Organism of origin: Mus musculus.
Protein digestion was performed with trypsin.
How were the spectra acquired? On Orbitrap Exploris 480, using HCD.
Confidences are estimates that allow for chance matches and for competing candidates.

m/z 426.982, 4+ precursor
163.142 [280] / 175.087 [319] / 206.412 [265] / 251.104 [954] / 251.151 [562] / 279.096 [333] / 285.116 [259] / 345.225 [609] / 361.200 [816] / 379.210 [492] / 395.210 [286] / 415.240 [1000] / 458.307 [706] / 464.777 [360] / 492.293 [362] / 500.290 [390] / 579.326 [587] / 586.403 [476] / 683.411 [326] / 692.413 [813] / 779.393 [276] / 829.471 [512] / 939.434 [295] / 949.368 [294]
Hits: {"DYLNVTAVHLFKER": 0.90}
Modified residues: none; Explained intensity: 43%; Bond coverage: 6 of 13; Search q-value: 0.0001
Assignments:
251.104 a2
279.096 b2
415.240 y6^2
464.777 y7^2
500.290 y8^2
579.326 y4
692.413 y5
829.471 y6
Likely interfering peptide: HLQLAIRNDEELNKLLGR (5+), giving b2 251.151, y3 345.225, b3 379.210, y4 458.307, b4 492.293, y5 586.403